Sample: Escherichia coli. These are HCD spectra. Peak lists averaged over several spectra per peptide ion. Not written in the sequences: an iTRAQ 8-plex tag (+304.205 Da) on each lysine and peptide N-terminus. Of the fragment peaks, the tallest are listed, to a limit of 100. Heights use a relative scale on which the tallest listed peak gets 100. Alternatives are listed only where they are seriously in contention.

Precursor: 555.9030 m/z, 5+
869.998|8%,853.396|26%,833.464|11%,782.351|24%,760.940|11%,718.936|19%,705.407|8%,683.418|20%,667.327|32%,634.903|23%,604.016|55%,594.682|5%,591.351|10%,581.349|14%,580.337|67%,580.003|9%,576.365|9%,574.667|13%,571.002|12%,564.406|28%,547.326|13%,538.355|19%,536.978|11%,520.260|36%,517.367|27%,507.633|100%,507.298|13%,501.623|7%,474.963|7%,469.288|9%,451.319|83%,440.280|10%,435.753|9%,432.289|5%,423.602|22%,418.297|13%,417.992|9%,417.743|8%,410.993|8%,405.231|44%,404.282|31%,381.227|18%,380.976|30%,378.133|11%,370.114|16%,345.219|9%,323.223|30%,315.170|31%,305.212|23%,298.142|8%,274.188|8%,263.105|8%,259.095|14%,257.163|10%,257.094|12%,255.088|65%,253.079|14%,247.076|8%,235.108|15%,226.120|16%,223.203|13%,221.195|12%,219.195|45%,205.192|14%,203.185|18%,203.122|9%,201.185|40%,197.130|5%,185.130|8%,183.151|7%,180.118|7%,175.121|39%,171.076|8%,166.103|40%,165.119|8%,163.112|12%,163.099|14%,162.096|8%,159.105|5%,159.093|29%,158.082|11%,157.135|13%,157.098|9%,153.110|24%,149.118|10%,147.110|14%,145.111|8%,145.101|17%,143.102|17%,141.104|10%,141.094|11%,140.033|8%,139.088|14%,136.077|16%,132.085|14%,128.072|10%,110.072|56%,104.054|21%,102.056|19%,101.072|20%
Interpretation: IRFKDHDFAAIADFDMVR
Assignment confidence: 0.99
Modifications: only the fixed ones
Formula: C112[13C]14H195N33[15N]2O33S
Theoretical neutral mass: 2774.4788 Da
Protein match: Purine nucleoside phosphorylase DeoD-type (deoD, P0ABP8)
Protein positions: 119-136
Residues whose order the peaks leave open: R2-D5, F8-A9
Fragment assignments:
y1	175.121
y2	274.188
y3	405.231
y3(2+)	203.122
y4	520.260
y5	667.327
y6	782.351
y7	853.396
b1	418.297
b5(2+)	634.903
b5(3+)	423.602
b6(3+)	469.288
b7(2+)	760.940
b7(3+)	507.633
b9(2+)	869.998
b9(3+)	580.337
b10(3+)	604.016
y2-17	257.163
internal DFD	378.133
imm M	104.054
imm H	110.072
intact tag	305.212